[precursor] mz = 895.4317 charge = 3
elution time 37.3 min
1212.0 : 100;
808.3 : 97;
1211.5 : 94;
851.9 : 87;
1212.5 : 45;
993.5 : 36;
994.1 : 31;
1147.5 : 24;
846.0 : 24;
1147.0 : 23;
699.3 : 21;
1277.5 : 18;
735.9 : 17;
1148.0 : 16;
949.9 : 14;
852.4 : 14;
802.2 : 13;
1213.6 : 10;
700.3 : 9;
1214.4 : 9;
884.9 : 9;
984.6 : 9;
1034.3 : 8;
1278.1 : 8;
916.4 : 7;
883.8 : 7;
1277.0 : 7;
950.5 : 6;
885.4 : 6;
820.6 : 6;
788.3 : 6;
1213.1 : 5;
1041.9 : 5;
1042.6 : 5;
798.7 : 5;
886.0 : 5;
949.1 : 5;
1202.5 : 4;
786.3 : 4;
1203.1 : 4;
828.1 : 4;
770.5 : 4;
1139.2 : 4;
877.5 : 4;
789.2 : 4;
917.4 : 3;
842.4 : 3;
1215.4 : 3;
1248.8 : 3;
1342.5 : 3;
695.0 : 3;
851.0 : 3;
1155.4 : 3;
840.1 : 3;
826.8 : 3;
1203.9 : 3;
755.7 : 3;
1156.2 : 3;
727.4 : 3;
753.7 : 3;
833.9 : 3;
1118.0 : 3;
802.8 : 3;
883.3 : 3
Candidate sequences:
1. GMADQDGLKPTIDKPSEDSPPLEML (very high, 99%)
PTMs: none | Molecular formula: C114H186N28O42S2 | Theoretical neutral mass: 2683.2721 Da | Observed mass: 2683.273 Da | Order taken from the database: G1-M2, A3-D6, G7-L8, P10-K14, P15-D18, P20-E23
Matched peaks: b23 2+ 1212.0, b23 3+ 808.3, b24 3+ 851.9, b19 2+ 993.5, y6 699.3, b24 2+ 1277.5, b14 2+ 735.9, b18 2+ 949.9, y6 isotope 700.3, y16 2+ 884.9, b19-H2O 2+ 984.6, y19 2+ 1034.3, b9 916.4, b8 788.3, y17 2+ 949.1, b8 isotope 789.2, b9 isotope 917.4, y23 2+ 1248.8

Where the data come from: The material is from Homo sapiens. Peptides were generated by digestion with trypsin. Instrument: LTQ Orbitrap Velos. Fragments were measured at unit resolution, so match them within 0.5 m/z.